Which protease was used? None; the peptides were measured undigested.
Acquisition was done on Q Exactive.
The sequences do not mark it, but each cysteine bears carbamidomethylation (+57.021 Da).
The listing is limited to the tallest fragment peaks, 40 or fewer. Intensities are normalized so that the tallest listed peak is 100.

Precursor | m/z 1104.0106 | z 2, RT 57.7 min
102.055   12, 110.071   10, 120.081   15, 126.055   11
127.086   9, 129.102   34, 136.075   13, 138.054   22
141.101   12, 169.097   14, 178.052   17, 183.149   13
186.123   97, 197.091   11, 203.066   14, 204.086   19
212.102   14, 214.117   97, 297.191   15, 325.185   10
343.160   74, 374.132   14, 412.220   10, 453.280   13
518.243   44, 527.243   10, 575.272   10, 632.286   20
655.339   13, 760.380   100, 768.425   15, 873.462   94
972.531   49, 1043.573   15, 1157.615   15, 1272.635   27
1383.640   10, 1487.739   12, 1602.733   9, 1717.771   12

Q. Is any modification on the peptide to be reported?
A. No modifications to list.

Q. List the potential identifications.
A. NVEFDDSQDNAVLKGGPLSDS (confidence 0.99)

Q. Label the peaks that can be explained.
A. 102.06 (E immonium), 120.08 (F immonium), 186.12 (a2), 197.09 (b2-NH3), 203.07 (y2-H2O), 212.10 (int(GGP)), 214.12 (b2), 325.19 (int(GGPL)), 343.16 (b3), 518.24 (y5), 575.27 (y6), 632.29 (y7), 760.38 (y8), 873.46 (y9), 972.53 (y10), 1043.57 (y11), 1157.62 (y12), 1272.64 (y13), 1487.74 (y15), 1717.77 (y17)

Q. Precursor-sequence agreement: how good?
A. Calculation gives m/z 1104.0086, hence an error of +1.8 ppm.